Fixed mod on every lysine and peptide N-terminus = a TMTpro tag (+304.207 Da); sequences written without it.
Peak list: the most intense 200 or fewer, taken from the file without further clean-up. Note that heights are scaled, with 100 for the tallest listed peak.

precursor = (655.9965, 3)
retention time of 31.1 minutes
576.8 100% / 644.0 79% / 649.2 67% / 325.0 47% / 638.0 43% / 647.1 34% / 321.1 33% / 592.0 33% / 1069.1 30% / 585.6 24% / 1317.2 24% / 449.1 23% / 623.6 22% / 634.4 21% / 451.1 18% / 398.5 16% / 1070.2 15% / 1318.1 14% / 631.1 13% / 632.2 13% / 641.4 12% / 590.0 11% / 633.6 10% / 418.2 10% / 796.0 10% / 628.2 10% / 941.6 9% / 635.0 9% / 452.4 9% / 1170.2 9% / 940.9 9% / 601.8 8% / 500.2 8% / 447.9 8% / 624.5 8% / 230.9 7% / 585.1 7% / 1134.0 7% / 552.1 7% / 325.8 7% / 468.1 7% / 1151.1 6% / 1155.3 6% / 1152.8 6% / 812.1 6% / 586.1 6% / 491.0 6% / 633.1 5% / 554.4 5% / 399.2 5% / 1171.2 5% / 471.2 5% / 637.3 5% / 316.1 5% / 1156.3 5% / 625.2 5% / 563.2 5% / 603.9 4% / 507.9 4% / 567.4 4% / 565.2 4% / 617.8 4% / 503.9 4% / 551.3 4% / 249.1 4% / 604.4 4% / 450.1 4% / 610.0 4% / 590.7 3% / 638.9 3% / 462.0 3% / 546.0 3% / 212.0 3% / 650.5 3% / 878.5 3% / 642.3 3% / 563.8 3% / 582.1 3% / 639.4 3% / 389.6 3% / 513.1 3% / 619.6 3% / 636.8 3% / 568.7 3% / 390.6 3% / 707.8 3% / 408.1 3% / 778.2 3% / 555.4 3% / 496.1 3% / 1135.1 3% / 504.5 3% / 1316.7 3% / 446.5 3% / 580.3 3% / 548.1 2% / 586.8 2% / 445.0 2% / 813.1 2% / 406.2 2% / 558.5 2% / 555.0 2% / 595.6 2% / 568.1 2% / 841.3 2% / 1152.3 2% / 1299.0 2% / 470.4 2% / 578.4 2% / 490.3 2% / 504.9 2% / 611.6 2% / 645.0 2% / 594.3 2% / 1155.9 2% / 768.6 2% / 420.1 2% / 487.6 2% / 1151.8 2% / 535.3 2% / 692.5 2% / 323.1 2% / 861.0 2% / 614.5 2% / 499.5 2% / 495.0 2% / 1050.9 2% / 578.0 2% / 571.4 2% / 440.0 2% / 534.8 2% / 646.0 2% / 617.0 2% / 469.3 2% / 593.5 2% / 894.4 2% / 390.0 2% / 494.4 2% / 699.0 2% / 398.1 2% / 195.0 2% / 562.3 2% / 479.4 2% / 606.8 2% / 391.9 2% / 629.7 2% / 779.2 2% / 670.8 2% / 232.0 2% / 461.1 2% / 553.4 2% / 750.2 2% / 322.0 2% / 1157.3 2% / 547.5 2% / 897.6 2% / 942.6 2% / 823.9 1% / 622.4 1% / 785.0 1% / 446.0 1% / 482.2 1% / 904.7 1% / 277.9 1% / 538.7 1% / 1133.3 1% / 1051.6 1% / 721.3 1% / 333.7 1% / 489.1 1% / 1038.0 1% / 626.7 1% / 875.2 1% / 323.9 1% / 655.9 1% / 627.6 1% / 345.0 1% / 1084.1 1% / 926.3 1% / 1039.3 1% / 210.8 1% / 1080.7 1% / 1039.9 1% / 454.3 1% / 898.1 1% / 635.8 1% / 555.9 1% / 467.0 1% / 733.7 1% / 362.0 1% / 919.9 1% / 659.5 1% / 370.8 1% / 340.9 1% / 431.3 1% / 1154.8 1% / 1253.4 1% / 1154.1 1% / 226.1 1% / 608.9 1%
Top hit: M(diox)ETNEQTM(ox)PTK
ID confidence: high, 85%
Calculated mass: 1964.9680 Da
Intensity explained: 28%
Cleavages seen: 7 of 10
Order taken from the database: M1-T3, E5-Q6
Explained peaks:
325.0  y3²⁺
398.5  y4²⁺
449.1  y5²⁺
451.1  y1
552.1  y2
585.6  b7²⁺
631.1  y3-H2O
634.4  y8²⁺
649.2  y3
796.0  y4
812.1  b4
813.1  b4 M+1
1069.1  b6
1070.2  b6 M+1
1170.2  b7
1171.2  b7 M+1
1317.2  b8
1318.1  b8 M+1

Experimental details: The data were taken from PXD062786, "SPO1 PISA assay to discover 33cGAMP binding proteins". Source species: Bacillus phage SPO1. Infected lysate plus ligand (200 µM) heated 48–58 °C; soluble fraction reduced, alkylated, precipitated, trypsin/LysC digested, TMTpro 16-plex labelled, pooled, high-pH fractionated (6); Orbitrap Eclipse with FAIMS, 180-min nanoLC, SPS-MS3 quantification. Conditions of this sample: material: phage-infected cell lysate; extract: soluble protein after heat treatment (PISA); multiplexed conditions: buffer control, 3′3′-cGAMP 200 µM, 3′3′-cGG 200 µM; heat gradient 48–58 °C. Cleaved with trypsin. The measurements used Orbitrap Eclipse as the mass spectrometer and CID for fragmentation. Fragment m/z values are accurate only to about 0.5.